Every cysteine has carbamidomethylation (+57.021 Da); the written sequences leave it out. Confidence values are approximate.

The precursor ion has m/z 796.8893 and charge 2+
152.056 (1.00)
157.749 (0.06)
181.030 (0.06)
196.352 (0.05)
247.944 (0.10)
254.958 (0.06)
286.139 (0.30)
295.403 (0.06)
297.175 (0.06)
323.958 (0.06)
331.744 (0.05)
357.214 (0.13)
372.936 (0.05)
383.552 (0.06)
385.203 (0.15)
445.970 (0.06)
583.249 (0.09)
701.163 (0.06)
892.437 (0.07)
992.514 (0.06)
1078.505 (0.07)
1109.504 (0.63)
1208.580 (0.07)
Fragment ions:
| m/z | ion |
|---|---|
| 892.437 | y7 |
| 1109.504 | y9 |
| 1208.580 | y10 |
| 286.139 | b3 |
| 385.203 | b4 |
| 357.214 | a4 |
Ranked matches:
1. IGDVVGCFLDLNDR (strong)
Formula: C68H109N19O23S; Cleavages seen: 4 of 13; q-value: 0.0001; Observed mass: 1591.764 Da; Order taken from the database: I1-D3, G6-C7, F8-R14

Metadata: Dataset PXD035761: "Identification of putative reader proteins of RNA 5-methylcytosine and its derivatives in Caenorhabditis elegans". In terms of species, the sample is from Caenorhabditis elegans. Conditions of this sample: material: whole worm lysate, RNA bait pulldown; time: gravid adult; medium: NGM plates with E. coli HB101. Proteolytic enzyme: trypsin. Spectra were acquired on Q Exactive. Fragments with a clear isotope pattern were recalculated as singly charged ions.